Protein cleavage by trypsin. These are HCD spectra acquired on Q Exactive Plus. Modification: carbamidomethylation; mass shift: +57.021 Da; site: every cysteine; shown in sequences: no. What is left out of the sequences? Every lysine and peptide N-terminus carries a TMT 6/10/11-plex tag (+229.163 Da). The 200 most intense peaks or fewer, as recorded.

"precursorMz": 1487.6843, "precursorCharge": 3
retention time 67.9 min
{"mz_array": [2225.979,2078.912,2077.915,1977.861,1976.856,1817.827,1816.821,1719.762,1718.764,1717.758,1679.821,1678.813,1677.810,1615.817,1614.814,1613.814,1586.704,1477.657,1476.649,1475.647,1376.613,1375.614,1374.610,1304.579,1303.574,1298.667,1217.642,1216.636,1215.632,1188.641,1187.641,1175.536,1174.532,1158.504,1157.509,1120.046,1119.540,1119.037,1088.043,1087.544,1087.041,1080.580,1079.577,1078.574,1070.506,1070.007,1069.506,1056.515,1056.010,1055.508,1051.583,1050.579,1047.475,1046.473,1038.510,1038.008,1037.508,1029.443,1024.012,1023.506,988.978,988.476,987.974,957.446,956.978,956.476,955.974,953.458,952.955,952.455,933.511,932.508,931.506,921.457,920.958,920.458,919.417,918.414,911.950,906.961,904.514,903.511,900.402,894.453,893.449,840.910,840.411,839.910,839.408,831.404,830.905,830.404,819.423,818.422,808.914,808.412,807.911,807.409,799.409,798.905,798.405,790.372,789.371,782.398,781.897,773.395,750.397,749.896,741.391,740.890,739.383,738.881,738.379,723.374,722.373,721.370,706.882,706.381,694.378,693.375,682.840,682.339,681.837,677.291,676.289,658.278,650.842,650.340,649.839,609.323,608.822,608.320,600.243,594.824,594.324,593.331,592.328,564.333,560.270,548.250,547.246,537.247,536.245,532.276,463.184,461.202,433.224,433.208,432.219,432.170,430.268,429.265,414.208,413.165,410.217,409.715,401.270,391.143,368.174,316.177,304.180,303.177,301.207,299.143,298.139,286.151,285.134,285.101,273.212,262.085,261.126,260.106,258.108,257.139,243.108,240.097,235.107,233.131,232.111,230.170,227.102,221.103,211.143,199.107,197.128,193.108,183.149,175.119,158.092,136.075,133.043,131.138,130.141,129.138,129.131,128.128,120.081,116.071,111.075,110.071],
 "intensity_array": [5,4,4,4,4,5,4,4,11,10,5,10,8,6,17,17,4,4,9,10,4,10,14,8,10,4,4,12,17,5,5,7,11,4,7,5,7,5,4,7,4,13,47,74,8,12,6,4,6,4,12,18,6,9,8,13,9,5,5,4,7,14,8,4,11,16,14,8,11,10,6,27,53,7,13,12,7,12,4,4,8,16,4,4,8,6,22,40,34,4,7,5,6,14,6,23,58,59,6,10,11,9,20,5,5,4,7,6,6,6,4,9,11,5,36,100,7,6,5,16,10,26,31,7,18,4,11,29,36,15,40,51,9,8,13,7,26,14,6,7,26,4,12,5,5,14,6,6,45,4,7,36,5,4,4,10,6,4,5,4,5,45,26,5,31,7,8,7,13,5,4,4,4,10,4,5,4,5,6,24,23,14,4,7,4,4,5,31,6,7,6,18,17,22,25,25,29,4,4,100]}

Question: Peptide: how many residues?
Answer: It has 35 residues.

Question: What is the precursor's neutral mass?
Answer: 4460.031 Da, found by subtracting 1.00728 from the m/z and multiplying the difference by 3.

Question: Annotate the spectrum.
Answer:
ion	m/z
y1	175.119
y2	303.177
y3	432.219
y4	547.246
y5	676.289
y6	789.371
y7	918.414
y8	1046.473
y9	1174.532
y10	1303.574
y11	1374.610
y12	1475.647
y14	1717.758
y15	1816.821
y16	1976.856
y17	2077.915
b1	301.207
b2	429.265
b3	592.328
b4	721.370
b5	818.422
b6	931.506
b7	1078.574
b8	1215.632
b8++	608.320
b9++	681.837
b10++	738.379
b11++	781.897
b12	1677.810
b12++	839.408
b14++	952.455
b15++	987.974
b16++	1069.506
b17++	1119.037
y1-NH3	158.092
y2-NH3	286.151
y3-H2O	414.208
y5-H2O	658.278
y7-H2O	900.402
y8-NH3	1029.443
y9-NH3	1157.509
b9-CH4SO	1298.667
b12-CH4SO	1613.814
b12-H2O++	830.404
a1	273.212
a2	401.270
a3	564.333
a4	693.375
a6	903.511
a7	1050.579
a8	1187.641
int PL-CO	183.149
int EP-CO	199.107
int PL	211.143
int EP	227.102
int CV-CO	232.111
int M[+15.9949]L-CO	233.131
int AY	235.107
int EQ-H2O	240.097
int NQ	243.108
int FH-CO	257.139
int EQ	258.108
int CV	260.106
int M[+15.9949]L	261.126
int TC	262.085
int HM[+15.9949]	285.101
int FH	285.134
int PEA	298.139
int DPEA	413.165
int FHM[+15.9949]	432.170
int PEAY	461.202
int M[+15.9949]LSD	463.184
int PEAYV	560.270
imm. H	110.071
imm. F	120.081
imm. C(cam)	133.043
imm. Y	136.075
intact tag	230.170
reporter ion	128.128
reporter ion	129.131
reporter ion	129.138
reporter ion	130.141
reporter ion	131.138
imm. H 13C	111.075
int PEA 13C	299.143
y2 13C	304.180
b2 13C	430.268
y3 13C	433.224
y4 13C	548.250
b3 13C	593.331
b8++ 13C	608.822
b8++ 13C2	609.323
y5 13C	677.291
b9++ 13C	682.339
b9++ 13C2	682.840
a4 13C	694.378
b4 13C	722.373
b4 13C2	723.374
b10++ 13C	738.881
b10++ 13C2	739.383
b11++ 13C	782.398
y6 13C	790.372
b5 13C	819.423
b12-H2O++ 13C	830.905
b12-H2O++ 13C2	831.404
b12++ 13C	839.910
b12++ 13C2	840.411
b12++ 13C3	840.910
a6 13C	904.514
y7 13C	919.417
b6 13C	932.508
b6 13C2	933.511
b14++ 13C	952.955
b14++ 13C2	953.458
b15++ 13C	988.476
b15++ 13C2	988.978
y8 13C	1047.475
a7 13C	1051.583
b16++ 13C	1070.007
b16++ 13C2	1070.506
b7 13C	1079.577
b7 13C2	1080.580
b17++ 13C	1119.540
b17++ 13C2	1120.046
y9-NH3 13C	1158.504
y9 13C	1175.536
a8 13C	1188.641
b8 13C	1216.636
b8 13C2	1217.642
y10 13C	1304.579
y11 13C	1375.614
y11 13C2	1376.613
y12 13C	1476.649
y12 13C2	1477.657
b12-CH4SO 13C	1614.814
b12-CH4SO 13C2	1615.817
b12 13C	1678.813
b12 13C2	1679.821
y14 13C	1718.764
y14 13C2	1719.762
y15 13C	1817.827
y16 13C	1977.861
y17 13C	2078.912

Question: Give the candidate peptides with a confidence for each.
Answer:
  AQYEPLFHM[+15.9949]LSDPEAYVFTCVNQTAEQQELEDEQR: 99%

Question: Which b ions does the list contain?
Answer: b1, b2, b3, b4, b5, b6, b7, b8, b9, b10, b11, b12, b14, b15, b16 and b17.

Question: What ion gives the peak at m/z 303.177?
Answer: The ion y2 gives the peak at m/z 303.177; it corresponds to the last 2 residues (QR), charge 1+.

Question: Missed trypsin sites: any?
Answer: No site was missed.

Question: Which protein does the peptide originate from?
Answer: Phosphatidylinositol 4,5-bisphosphate 3-kinase catalytic subunit delta isoform (Pik3cd, O35904), residues 53 to 87; number of other genes with the same peptide: 1.